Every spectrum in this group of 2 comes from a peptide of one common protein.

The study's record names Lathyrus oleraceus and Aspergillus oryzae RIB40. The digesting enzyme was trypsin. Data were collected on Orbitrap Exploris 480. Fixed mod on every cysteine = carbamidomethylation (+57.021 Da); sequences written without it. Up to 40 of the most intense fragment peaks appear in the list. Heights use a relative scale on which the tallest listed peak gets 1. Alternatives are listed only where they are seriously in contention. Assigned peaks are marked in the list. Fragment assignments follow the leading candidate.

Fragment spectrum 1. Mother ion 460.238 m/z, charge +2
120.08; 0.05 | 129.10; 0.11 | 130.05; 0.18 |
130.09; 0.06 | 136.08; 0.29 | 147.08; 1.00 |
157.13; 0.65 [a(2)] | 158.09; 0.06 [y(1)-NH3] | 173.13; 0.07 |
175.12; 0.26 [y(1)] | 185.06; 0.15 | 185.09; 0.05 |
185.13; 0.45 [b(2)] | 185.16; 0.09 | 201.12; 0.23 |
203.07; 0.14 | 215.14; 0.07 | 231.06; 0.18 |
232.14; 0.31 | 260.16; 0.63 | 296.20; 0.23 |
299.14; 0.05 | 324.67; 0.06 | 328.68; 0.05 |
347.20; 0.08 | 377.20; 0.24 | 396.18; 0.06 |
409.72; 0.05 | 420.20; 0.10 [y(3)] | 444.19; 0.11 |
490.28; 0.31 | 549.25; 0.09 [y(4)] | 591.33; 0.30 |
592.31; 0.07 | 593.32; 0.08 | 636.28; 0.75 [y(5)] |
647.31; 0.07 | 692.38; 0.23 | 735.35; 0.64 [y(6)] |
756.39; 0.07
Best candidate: ALVSEMNR, secure

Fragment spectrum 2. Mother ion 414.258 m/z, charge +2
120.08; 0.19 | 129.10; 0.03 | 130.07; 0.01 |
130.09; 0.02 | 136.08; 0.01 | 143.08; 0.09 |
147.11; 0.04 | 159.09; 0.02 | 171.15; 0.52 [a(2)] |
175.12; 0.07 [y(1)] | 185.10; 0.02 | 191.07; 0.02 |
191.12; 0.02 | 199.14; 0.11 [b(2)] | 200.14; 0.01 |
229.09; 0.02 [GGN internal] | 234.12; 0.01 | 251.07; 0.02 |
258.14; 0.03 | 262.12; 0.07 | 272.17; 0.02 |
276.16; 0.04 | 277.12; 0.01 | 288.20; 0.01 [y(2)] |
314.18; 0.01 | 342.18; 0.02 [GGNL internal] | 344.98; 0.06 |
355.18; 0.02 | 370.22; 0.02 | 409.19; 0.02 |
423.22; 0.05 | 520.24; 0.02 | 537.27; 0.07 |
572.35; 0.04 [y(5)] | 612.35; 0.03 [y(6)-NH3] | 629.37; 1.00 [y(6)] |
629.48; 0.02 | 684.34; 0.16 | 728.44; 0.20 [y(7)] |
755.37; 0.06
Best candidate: VVGGNLLR, secure
Likely interfering peptide: AAFNFEK, 2+, precursor 413.71. Ions: b(2) 143.08, y(1) 147.11, y(2) 276.16, y(3) 423.22, y(4) 537.27, y(5) 684.34, y(6) 755.37

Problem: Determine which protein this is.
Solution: Dipeptidase (AO090023000428, Q2UHJ0, Aspergillus oryzae).

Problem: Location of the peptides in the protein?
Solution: ALVSEMNR (187-194), VVGGNLLR (350-357).

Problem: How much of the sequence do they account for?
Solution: Covered: 16 of 384 residues = 4%.